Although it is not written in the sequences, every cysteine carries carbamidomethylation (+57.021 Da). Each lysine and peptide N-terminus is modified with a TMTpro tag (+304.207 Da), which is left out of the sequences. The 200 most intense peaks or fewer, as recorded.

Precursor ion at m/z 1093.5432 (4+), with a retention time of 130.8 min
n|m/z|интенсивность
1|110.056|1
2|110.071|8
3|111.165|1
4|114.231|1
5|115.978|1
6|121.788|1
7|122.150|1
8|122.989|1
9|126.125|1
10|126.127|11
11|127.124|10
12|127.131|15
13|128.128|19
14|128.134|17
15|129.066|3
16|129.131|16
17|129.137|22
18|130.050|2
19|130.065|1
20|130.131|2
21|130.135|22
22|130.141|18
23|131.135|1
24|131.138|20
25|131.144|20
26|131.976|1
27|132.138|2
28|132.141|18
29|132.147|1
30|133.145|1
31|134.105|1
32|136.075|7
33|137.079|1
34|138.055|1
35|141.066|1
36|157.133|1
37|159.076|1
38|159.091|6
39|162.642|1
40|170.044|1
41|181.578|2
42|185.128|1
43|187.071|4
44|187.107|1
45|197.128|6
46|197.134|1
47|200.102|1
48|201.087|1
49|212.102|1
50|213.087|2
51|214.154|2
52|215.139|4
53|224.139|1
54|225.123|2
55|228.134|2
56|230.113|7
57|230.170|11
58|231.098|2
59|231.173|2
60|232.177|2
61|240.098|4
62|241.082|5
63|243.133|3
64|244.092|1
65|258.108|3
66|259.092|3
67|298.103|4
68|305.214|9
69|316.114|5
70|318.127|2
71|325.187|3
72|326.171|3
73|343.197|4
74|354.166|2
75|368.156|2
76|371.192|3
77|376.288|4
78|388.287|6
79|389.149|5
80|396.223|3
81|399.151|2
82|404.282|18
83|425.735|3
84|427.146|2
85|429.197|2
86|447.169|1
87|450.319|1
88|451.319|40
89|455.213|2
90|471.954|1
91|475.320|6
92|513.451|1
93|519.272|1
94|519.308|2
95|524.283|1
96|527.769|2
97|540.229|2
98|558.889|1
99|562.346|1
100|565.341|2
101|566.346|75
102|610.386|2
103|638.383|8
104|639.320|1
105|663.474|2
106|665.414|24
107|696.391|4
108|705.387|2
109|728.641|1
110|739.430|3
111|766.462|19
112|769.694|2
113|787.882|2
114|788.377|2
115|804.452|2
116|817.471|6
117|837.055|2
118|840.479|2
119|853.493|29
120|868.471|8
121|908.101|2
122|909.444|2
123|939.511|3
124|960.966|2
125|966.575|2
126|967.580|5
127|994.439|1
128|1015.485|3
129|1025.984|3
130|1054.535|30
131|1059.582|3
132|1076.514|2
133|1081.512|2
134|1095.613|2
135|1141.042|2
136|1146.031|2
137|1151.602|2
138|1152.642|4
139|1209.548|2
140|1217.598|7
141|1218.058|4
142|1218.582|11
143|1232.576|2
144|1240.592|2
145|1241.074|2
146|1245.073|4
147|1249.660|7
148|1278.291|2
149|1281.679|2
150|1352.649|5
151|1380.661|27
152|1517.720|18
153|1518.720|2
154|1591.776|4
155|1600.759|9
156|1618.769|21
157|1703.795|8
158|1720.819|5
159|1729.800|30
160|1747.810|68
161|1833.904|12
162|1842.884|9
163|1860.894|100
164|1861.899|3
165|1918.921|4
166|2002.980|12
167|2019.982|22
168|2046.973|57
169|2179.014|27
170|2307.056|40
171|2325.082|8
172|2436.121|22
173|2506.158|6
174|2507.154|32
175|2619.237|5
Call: VAYTEADYYHTELWMEQALTQLEEGELSTVDK
How sure: very strong
Competing matches: none
Elemental formula: C183[13C]14H298N40[15N]4O65S
Calculated monoisotopic mass: 4370.1437 Da
Mass error: -0.0 ppm
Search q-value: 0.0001
Organism: Mus musculus
Order not shown by the fragments: M15-E16, T20-E23
Ion assignments: 110.071 immonium H, 126.125 reporter ion, 126.127 reporter ion, 127.124 reporter ion, 127.131 reporter ion, 128.128 reporter ion, 128.134 reporter ion, 129.131 reporter ion, 129.137 reporter ion, 130.131 reporter ion, 130.135 reporter ion, 130.141 reporter ion, 131.135 reporter ion, 131.138 reporter ion, 131.144 reporter ion, 132.138 reporter ion, 132.141 reporter ion, 132.147 reporter ion, 133.145 reporter ion, 136.075 immonium Y, 137.079 immonium Y isotope, 157.133 internal-AL-CO, 159.076 internal-AD-CO, 159.091 immonium W, 185.128 internal-AL, 187.071 internal-AD, 197.128 internal-LT-H2O, 200.102 internal-QA, 201.087 internal-EA, 212.102 internal-TQ-H2O, 213.087 internal-TE-H2O, 215.139 internal-LT, 225.123 internal-EL-H2O, 230.113 internal-TQ, 231.098 internal-TE, 240.098 internal-EQ-H2O, 241.082 internal-EE-H2O, 243.133 internal-EL, 258.108 internal-EQ, 259.092 internal-EE, 298.103 internal-EAD-H2O, 305.214 whole tag, 316.114 internal-EAD, 318.127 internal-WM, 325.187 internal-LTQ-H2O, 343.197 internal-LTQ, 368.156 internal-HTE, 371.192 internal-QLE, 376.288 a1, 389.149 internal-MEQ, 404.282 b1, 429.197 internal-LEEG, 447.169 internal-WME, 451.319 y1, 475.320 b2, 566.346 y2, 610.386 a3, 638.383 b3, 665.414 y3, 739.430 b4, 766.462 y4, 840.479 a5, 853.493 y5, 868.471 b5, 939.511 b6, 966.575 y6, 1054.535 b7, 1095.613 y7, 1152.642 y8, 1209.548 b17-NH3(2+), 1217.598 b8, 1218.058 b17(2+), 1245.073 b18-NH3(2+), 1281.679 y9, 1380.661 b9, 1517.720 b10, 1518.720 b10 isotope, 1600.759 b11-H2O, 1618.769 b11, 1729.800 b12-H2O, 1747.810 b12, 1842.884 b13-H2O, 1860.894 b13, 1861.899 b13 isotope, 2046.973 b14, 2307.056 b16, 2506.158 b18, 2619.237 b19

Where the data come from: In terms of species, the sample is from Mus musculus. Experimental condition: material: chondrocytes; extract: total protein (unenriched); fraction: 08. The peptides come from proteins digested with trypsin. The mass spectrometer was Orbitrap Fusion Lumos.